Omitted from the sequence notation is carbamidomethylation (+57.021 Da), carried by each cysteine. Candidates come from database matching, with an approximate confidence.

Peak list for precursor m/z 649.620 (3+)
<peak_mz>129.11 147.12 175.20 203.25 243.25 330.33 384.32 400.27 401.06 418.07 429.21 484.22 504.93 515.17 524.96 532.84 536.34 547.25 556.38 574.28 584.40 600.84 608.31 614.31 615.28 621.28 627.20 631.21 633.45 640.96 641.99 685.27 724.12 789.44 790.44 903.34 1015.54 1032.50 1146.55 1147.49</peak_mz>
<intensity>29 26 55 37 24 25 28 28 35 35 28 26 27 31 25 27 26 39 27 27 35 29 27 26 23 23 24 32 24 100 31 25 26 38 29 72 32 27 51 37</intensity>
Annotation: y7 903.34, y1 175.20, y9 1146.55, y4 547.25, y6 789.44, b2 203.25, y9 M+1 1147.49, b9++ 401.06, y3 or b5 418.07, b7 631.21, b6-NH3 515.17, y3-H2O or b5-H2O 400.27, y8 1032.50, b7-NH3 or y10-H2O++ 614.31, b8-NH3 685.27
Call: SDSGANVAVNENNQENER
Confidence: 99%
Other possibilities: -
Modifications: none
Calculated mass: 1945.8362 Da
Bonds covered: 8 of 17
Order not shown by the fragments: S1-D2, S3-V7, A8-V9, N13-Q14, E15-E17

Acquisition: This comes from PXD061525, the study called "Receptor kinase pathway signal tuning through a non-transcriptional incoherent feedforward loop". The sample comes from Arabidopsis thaliana. Enzyme: trypsin. Source instrument: Orbitrap Fusion. Fragment masses are of low resolution, good to about 0.5 m/z.